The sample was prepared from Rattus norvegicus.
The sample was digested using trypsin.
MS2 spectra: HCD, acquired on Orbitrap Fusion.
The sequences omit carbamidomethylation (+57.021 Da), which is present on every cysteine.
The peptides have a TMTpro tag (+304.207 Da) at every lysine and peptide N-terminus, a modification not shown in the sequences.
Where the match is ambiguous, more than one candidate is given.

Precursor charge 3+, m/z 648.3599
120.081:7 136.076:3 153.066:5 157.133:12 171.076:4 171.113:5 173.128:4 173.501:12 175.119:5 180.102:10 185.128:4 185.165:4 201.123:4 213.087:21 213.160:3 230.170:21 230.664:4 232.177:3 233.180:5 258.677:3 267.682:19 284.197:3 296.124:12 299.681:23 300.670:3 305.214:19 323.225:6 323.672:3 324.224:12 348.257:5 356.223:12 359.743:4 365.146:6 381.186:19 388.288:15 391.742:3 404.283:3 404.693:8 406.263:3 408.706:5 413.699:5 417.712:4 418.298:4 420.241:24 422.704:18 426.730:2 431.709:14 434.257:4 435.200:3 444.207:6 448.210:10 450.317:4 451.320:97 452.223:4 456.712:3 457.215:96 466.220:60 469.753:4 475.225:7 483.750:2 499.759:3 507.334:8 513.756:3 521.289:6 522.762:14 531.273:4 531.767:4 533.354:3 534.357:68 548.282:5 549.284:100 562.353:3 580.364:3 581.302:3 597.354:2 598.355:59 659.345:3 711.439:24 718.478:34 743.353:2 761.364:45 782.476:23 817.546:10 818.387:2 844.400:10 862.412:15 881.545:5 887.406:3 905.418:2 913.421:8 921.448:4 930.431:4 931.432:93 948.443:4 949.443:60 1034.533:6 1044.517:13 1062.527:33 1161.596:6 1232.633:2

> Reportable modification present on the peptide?
Yes, specifically oxidation on M11.

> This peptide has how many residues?
Peptide length = 12 residues.

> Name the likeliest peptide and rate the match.
DEPDTSLVALM[Oxidation]K (99%)

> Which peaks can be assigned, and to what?
b2 = 549.284 | y1 = 451.320 | b6-H2O = 931.432 | y2-CH4SO = 534.357 | b6 = 949.443 | y2 = 598.355 | b4 = 761.364 | y4-CH4SO = 718.478 | b7 = 1062.527 | b1 = 420.241 | y3 = 711.439 | y4 = 782.476 | y2²⁺ = 299.681 | int PD = 213.087 | cleaved tag = 305.214 | y2-CH4SO²⁺ = 267.682 | b5 = 862.412 | b7-H2O = 1044.517 | y3²⁺ = 356.223 | y3-CH4SO²⁺ = 324.224 | int AL-CO = 157.133 | y5-CH4SO = 817.546 | b5-H2O = 844.400 | b8 = 1161.596 | a7 = 1034.533 | a2 = 521.289 | int VA = 171.113 | y5 = 881.545 | a6 = 921.448 | int SL-CO = 173.128 | int AL = 185.128 | y4-CH4SO²⁺ = 359.743 | int LV-CO = 185.165 | int SL = 201.123 | b2-H2O = 531.273 | int LVA = 284.197 | int LV = 213.160 | y4²⁺ = 391.742 | b9 = 1232.633 | b4-H2O = 743.353

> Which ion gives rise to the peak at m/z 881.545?
The peak at m/z 881.545 comes from y5, that is, the last 5 residues (VALMK), charge 1+.